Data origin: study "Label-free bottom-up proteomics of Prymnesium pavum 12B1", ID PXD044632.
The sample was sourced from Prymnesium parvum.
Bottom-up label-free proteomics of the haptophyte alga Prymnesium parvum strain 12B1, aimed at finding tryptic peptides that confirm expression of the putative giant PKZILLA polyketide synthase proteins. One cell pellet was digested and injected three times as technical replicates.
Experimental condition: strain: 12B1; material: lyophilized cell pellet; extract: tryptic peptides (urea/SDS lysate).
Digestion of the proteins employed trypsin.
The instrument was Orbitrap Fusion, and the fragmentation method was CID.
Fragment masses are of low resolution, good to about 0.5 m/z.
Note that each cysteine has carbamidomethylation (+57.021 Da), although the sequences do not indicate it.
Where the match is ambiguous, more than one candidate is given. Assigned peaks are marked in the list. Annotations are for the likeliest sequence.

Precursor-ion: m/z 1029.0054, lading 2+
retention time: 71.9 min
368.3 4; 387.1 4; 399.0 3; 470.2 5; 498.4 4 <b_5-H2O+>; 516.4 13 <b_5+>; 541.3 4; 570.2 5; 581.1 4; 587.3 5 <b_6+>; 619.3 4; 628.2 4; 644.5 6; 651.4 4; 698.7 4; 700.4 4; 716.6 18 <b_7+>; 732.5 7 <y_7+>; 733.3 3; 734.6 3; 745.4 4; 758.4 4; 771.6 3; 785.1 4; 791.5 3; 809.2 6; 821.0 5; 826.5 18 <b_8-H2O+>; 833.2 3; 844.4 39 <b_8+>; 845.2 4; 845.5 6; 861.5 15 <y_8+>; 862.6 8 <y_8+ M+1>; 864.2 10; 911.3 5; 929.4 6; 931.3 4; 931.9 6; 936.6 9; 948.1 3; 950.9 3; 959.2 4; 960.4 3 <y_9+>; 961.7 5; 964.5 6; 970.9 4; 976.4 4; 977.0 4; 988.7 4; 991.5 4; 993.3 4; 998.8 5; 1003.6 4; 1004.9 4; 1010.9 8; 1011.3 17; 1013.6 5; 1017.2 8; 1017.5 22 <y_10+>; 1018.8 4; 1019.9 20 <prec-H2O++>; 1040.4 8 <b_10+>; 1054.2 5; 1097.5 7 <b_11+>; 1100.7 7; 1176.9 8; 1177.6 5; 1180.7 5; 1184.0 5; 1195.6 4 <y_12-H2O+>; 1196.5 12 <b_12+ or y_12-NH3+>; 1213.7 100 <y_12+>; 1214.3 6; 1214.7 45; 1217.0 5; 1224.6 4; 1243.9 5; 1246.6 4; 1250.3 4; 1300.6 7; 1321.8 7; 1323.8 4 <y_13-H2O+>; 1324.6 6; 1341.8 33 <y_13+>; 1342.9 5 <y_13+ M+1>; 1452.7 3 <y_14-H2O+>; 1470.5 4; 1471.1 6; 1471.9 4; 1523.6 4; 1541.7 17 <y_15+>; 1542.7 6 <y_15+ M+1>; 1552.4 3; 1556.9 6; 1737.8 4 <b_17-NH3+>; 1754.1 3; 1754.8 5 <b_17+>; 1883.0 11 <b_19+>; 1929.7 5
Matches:
  TDSLVAEQPVGVEETAQGAR	almost certain
Formula: C85H141N25O34
Calculated monoisotopic mass: 2056.0073 Da
Precursor error: -5.4 ppm
Share of listed intensity explained: 49%
Cleavages seen: 10 of 19
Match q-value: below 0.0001
Neutral mass: 2055.996 Da